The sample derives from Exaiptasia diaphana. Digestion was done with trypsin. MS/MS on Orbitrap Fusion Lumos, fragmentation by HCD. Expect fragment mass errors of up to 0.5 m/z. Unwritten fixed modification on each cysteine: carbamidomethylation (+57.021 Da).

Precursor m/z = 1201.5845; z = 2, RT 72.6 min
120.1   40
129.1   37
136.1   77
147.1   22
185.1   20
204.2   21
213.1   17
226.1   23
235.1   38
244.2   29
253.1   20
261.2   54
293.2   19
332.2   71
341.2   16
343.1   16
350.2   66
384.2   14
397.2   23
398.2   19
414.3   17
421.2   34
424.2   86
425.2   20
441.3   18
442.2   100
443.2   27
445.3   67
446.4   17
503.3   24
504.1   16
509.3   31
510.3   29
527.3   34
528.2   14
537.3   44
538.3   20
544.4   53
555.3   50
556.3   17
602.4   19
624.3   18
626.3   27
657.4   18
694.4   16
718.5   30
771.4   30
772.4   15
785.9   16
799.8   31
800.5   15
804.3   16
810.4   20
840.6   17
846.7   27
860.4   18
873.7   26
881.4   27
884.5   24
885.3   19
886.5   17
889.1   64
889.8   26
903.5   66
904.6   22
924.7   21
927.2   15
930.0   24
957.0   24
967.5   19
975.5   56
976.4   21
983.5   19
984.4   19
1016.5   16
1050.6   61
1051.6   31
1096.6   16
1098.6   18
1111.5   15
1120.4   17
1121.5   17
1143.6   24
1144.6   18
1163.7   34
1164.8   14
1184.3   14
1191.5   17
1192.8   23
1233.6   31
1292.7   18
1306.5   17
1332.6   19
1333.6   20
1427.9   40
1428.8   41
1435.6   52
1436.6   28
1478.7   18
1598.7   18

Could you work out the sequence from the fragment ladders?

A precursor at m/z 1201.5845 with charge 2+ means a neutral mass of 2401.154 Da.

y ladder from the C-terminus, baseline water + proton = 19.018:
y1 147.1: +128.1 = K/Q
y2 261.2: +114.1 = N
y3 332.2: +71.0 = A
y4 445.3: +113.1 = L/I
y5 544.4: +99.1 = V
y6 657.4: +113.0 = L/I
y8 967.5: +310.1 = tentatively F + Y, or M(+15.99) + Y, order unknown
y9 1096.6: +129.1 = E
y(n) 1427.9: +331.3 = a gap of unknown composition
Spacing between the final y ion and MH+: 974.3 = a gap of unknown composition

The b ions, taken from the N-terminus, build up from a proton (1.007):
b(n) 341.2: +340.2 = a gap of unknown composition
b(n) 442.2: +101.0 = T
b(n) 555.3: +113.1 = L/I
b(n) 626.3: +71.0 = A
b(n) 860.4: +234.1 = tentatively A + Y, or F + S, or H + P, or M(+15.99) + S, order unknown
b(n) 975.5: +115.1 = D
b(n) 1143.6: +168.1 = tentatively A + P, order unknown
b(n) 1306.5: +162.9 = Y
b(n) 1435.6: +129.1 = E
b(n) 1598.7: +163.1 = Y

The complement of y 657.4 lies 147.1 from b 1598.7: F

Putting the steps together: <gap 340.2>TLA<gap 234.1>D<gap 168.1>YEYFLVLAN(K/Q). This is not a full sequence. Mass does not tell L from I, so L stands for either.

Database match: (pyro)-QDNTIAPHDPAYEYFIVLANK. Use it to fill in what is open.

340.2: (pyro)-QDN, 340.102 by calculation
234.1: PH, 234.112 by calculation
168.1: PA, 168.090 by calculation
Calculated mass 2401.159 Da; observed 2401.154 Da.

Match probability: 99%
Assignments:
ion	m/z
immonium F	120.1
y1-H2O	129.1
immonium Y	136.1
y1	147.1
y2-NH3	244.2
y2	261.2
y3	332.2
b3	341.2
b4-H2O	424.2
b4	442.2
b4 13C	443.2
y4	445.3
y4 13C	446.4
a5 or y5-NH3	527.3
b5-H2O	537.3
y5	544.4
b5	555.3
b5 13C	556.3
b6	626.3
y6	657.4
b13++	718.5
y14++	840.6
b8	860.4
y15++	889.1
y16++	924.7
y8	967.5
b9	975.5
b9 13C	976.4
y9	1096.6
b11	1143.6
b11 13C	1144.6
p-H2O++	1192.8
b12	1306.5
y12	1427.9
y12 13C	1428.8
b13	1435.6
b13 13C	1436.6
b14	1598.7